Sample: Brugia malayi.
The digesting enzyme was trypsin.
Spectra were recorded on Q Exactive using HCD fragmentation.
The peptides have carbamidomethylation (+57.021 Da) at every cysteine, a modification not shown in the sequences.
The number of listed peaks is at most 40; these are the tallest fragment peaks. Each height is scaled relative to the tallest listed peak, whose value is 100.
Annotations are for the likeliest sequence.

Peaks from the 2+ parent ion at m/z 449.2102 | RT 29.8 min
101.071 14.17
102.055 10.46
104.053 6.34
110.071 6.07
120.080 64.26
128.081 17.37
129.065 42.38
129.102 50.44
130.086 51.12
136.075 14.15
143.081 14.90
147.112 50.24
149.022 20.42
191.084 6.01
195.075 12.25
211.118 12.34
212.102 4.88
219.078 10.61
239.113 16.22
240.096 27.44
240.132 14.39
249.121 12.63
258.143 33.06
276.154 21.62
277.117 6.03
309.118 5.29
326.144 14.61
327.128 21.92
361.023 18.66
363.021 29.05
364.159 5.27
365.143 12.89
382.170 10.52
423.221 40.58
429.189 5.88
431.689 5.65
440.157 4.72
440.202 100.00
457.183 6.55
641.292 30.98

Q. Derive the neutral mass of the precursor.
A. The m/z less the proton mass (1.00728), all multiplied by 2, is 896.406 Da.

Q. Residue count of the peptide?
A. It has 7 residues.

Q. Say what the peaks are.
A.
y1	147.112
y2	276.154
y3	423.221
y5	641.292
y1-H2O	129.102
y1-NH3	130.086
y2-H2O	258.143
b2-H2O	239.113
b2-NH3	240.096
b3-H2O	326.144
b3-NH3	327.128
b4-H2O	457.183
a1	101.071
prec-H2O^2	440.202
internal-SM-CO	191.084
internal-SM	219.078
internal-FE-CO	249.121
internal-FE	277.117
immonium E	102.055
immonium M	104.053
immonium F	120.080

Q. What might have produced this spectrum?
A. QQSMFEK (98%)

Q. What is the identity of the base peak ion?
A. m/z 440.202 corresponds to prec-H2O^2, i.e. the whole peptide after loss of water.

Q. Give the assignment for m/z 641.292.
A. The signal at m/z 641.292 corresponds to y5, namely the last 5 residues (SMFEK), charge 1+.

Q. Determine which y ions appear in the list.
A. y1, y2, y3 and y5.

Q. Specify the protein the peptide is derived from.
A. Uncharacterized protein (Bm17727, A0A4E9FTP1), residues 377 to 383.